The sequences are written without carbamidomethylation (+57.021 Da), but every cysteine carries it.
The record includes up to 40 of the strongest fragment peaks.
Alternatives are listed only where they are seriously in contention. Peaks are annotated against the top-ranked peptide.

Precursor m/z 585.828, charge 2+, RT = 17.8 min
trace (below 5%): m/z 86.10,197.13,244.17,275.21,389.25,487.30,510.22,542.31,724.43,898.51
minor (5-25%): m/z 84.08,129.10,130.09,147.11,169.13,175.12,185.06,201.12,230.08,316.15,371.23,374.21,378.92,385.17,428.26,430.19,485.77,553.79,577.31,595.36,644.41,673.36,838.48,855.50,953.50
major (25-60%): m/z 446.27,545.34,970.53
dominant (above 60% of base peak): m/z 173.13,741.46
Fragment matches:
m/z 147.11: y1+ +K
m/z 275.21: y2+ +K
m/z 389.25: y3+ +N
m/z 446.27: y4+ +G
m/z 545.34: y5+ +V
m/z 644.41: y6+ +V
m/z 741.46: y7+ +P
m/z 371.23: y7++
m/z 855.50: y8+ +N
m/z 428.26: y8++
m/z 970.53: y9+ +D
m/z 485.77: y9++
m/z 542.31: y10++ +L
m/z 201.12: b2+ +SL
m/z 316.15: b3+ +D
m/z 430.19: b4+ +N
m/z 129.10: y1-H2O+
m/z 130.09: y1-NH3+
m/z 724.43: y7-NH3+
m/z 838.48: y8-NH3+
m/z 953.50: y9-NH3+
m/z 510.22: b5-NH3+
m/z 173.13: a2+
m/z 577.31: precursor-NH3++
m/z 169.13: int. PV-CO
m/z 197.13: int. PV
m/z 230.08: int. DN
m/z 595.36: int. PVVGNK
m/z 84.08: K-NH3 immonium
m/z 86.10: L/I immonium
Possible identities:
  SLDNPVVGNKK (confidence 0.99)
PTMs: none; Molecular formula: C50H87N15O17; Theoretical neutral mass: 1169.6404 Da; Explained intensity: 90%; Bond coverage: 10 of 10; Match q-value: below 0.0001; Protein: Urease accessory protein UreH-like transmembrane domain-containing protein (KIW84_074132, A0A9D5A014); Protein positions: 264-274; Observed mass: 1169.641 Da

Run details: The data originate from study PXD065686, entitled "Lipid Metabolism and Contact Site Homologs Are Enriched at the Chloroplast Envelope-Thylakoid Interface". Sampled organism(s): Lathyrus oleraceus. The peptides result from digestion with trypsin. Recorded on Orbitrap Eclipse.